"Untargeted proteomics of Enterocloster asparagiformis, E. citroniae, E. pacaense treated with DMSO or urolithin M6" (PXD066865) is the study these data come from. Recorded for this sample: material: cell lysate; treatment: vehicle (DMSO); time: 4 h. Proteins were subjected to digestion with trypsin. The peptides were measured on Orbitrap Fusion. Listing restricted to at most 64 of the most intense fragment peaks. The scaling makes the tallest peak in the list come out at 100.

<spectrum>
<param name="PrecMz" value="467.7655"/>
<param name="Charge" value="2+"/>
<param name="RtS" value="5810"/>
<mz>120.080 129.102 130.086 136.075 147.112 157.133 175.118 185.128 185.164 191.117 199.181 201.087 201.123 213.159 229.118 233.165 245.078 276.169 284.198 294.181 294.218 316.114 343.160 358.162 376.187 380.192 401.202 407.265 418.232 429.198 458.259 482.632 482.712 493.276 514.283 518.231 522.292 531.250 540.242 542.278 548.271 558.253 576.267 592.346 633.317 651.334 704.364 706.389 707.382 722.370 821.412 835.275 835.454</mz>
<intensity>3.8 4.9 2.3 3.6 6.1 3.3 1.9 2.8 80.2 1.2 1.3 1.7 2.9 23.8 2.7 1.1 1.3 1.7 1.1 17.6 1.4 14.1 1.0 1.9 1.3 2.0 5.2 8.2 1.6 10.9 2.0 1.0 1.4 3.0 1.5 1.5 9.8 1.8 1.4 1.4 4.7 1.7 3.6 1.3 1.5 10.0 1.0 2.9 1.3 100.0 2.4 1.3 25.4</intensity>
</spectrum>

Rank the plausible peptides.
VLAEDLFK
Estimated probability: 0.99

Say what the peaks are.
| m/z | ion |
|---|---|
| 120.080 | F immonium |
| 129.102 | y1-H2O |
| 130.086 | y1-NH3 |
| 147.112 | y1 |
| 157.133 | int(LA-CO) |
| 185.128 | int(LA) |
| 185.164 | a2 |
| 201.087 | int(AE) |
| 201.123 | int(DL-CO) |
| 213.159 | b2 |
| 229.118 | int(DL) |
| 245.078 | int(ED) |
| 276.169 | y2-H2O |
| 284.198 | b3 |
| 294.181 | y2 |
| 316.114 | int(AED) |
| 358.162 | int(EDL) |
| 376.187 | int(DLF) |
| 407.265 | y3 |
| 418.232 | y7++ |
| 429.198 | int(LAED) |
| 522.292 | y4 |
| 633.317 | y5-H2O |
| 651.334 | y5 |
| 704.364 | y6-H2O |
| 722.370 | y6 |
| 835.454 | y7 |

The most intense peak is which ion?
For m/z 722.370, the assignment is y6: the last 6 residues (AEDLFK), charge 1+.

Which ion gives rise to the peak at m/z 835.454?
What appears at m/z 835.454 is y7, namely the last 7 residues (LAEDLFK), charge 1+.